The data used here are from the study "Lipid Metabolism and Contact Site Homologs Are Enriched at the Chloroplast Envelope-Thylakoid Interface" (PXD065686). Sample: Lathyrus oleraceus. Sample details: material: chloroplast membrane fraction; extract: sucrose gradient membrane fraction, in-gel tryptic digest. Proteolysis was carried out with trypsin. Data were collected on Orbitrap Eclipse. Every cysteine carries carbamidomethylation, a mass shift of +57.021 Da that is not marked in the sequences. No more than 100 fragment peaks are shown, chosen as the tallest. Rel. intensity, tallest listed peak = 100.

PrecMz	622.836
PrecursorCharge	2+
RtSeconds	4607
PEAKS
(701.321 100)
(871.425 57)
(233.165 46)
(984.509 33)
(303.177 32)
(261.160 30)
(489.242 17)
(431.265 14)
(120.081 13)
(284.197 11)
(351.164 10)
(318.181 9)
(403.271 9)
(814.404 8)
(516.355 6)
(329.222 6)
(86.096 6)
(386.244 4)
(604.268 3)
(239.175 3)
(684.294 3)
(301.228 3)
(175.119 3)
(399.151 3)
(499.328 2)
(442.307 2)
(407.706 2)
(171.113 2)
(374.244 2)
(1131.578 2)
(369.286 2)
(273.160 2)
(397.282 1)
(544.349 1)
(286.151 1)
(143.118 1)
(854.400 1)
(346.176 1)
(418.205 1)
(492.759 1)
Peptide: LFIGLPDADQR
ID confidence: high, 99%
Monoisotopic mass: 1243.6561 Da
Matched intensity: 94%
Source protein: ATP-dependent zinc metalloprotease FTSH 12 (KIW84_044279, A0A9D4XHG0)
Organism: Pisum sativum
Stretches of unproven order: none
Fragment assignments:
701.321: y6
871.425: y8
233.165: a2
984.509: y9
303.177: y2
261.160: b2
489.242: y4
431.265: b4
120.081: Imm-F
284.197: IGL internal
351.164: y6++
318.181: FIG internal
403.271: a4
814.404: y7
516.355: a5
86.096: Imm-L/I
604.268: y5
684.294: y6-NH3
175.119: y1
399.151: PDAD internal
407.706: y7++
171.113: IG internal
374.244: b3
1131.578: y10
544.349: b5
286.151: y2-NH3
143.118: IG-CO internal
854.400: y8-NH3
418.205: y3
492.759: y9++